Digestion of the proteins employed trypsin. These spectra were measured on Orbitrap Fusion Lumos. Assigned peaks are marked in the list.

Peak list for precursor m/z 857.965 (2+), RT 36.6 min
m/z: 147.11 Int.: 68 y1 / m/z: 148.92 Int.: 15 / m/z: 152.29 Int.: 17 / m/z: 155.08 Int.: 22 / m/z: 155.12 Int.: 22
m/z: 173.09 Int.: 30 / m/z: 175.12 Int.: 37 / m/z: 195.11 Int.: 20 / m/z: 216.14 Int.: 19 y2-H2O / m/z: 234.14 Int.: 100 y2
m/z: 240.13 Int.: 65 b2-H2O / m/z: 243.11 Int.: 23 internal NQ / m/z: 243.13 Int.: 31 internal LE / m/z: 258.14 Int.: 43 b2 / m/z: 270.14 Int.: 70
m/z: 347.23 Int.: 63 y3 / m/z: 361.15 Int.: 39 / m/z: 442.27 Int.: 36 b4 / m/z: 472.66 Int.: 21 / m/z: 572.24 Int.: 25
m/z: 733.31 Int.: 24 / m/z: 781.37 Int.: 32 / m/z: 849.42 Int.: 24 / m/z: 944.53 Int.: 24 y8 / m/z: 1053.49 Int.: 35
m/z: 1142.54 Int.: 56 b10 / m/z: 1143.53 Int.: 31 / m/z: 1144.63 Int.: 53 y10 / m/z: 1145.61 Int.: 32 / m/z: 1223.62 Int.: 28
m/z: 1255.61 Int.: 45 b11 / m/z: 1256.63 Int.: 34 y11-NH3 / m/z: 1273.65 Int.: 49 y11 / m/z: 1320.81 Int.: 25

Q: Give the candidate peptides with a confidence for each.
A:
* KEALEAENQELLLSK (prob. 0.99)